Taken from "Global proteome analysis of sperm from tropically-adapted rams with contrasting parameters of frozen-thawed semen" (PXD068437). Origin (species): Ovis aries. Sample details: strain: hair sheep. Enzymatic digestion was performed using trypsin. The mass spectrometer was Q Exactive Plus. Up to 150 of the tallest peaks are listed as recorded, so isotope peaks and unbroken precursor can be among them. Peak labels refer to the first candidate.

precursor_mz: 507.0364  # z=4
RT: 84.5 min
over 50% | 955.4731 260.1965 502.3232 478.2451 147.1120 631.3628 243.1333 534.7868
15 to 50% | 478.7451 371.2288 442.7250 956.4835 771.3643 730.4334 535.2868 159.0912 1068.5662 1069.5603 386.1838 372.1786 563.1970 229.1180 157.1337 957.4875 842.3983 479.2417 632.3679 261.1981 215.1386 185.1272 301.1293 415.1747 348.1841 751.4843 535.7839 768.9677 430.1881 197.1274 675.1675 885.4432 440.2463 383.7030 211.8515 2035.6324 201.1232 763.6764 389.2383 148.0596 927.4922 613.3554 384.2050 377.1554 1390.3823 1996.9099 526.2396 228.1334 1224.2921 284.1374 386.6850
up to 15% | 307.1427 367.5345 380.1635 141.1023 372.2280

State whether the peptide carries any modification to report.
Modifications to report: none.

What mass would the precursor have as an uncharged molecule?
In daltons, 2024.116, from (m/z − 1.00728) × 4.

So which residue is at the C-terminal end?
Residue: lysine (K).

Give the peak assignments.
y(1) +K (147.1120), y(2) +L (260.1965), y(3) +E (389.2383), y(4) +L (502.3232), y(5) +E (631.3628), y(6) +V (730.4334), b(6) (771.3643), b(6)^2 (386.1838), b(7)^2 +I (442.7250), b(8) +A (955.4731), b(8)^2 (478.2451), b(9) +L (1068.5662), b(9)^2 (534.7868), y(3)-H2O (371.2288), y(5)-H2O (613.3554), b(4)-NH3 (526.2396), IA-CO internal (157.1337), IA internal (185.1272), VE-CO internal (201.1232), EL-CO internal (215.1386), LN internal (228.1334), VE internal (229.1180), EL internal (243.1333), YH internal (301.1293), ELE internal (372.1786), YHN internal (415.1747), y(2) isotope (261.1981), b(6)^2 isotope (386.6850), b(8)^2 isotope (478.7451), b(9)^2 isotope (535.2868), b(9)^2 2nd isotope (535.7839), y(5) isotope (632.3679), b(8) isotope (956.4835), b(8) 2nd isotope (957.4875), b(9) isotope (1069.5603)

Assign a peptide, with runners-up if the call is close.
KYHNPMIALLNVELELK (confidence 0.99)

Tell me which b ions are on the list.
b6, b7, b8 and b9.

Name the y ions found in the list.
y1, y2, y3, y4, y5 and y6.

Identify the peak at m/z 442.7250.
The ion observed at m/z 442.7250 is b(7)^2. It represents the first 7 residues (KYHNPMI), charge 2+.

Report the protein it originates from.
Chaperonin containing TCP1 subunit 7 (CCT7, A0AC11B8S7), residues 231 to 247.